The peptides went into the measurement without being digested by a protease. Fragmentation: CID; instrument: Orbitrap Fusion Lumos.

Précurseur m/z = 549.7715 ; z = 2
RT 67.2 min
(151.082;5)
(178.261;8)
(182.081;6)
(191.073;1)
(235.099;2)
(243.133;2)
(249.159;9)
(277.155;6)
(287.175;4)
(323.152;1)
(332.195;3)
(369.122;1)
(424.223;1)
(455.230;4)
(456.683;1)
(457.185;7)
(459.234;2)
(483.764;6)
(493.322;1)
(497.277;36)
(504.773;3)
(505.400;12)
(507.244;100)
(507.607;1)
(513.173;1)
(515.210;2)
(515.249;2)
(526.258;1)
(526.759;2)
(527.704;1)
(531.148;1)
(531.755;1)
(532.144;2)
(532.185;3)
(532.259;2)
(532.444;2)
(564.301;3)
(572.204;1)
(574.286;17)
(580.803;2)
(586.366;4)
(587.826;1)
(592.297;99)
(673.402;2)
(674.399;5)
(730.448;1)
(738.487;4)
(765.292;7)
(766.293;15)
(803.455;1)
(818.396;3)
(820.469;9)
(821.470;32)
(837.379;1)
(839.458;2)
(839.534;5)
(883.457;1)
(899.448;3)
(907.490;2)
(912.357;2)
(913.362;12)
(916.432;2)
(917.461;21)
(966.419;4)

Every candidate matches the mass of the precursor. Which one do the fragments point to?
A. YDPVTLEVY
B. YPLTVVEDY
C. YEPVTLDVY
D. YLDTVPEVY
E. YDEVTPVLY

YLDTVPEVY, choice D. Ion types: b and y; matched: 3 for A, 3 for B, 3 for C, 6 for D and 2 for E.

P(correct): 98%
Assigned peaks: y1 182.081; a2 249.159; b2 277.155; y4 507.244; a5 564.301; b5-H2O 574.286; b5 592.297; b7 818.396; b8-H2O 899.448; b8 917.461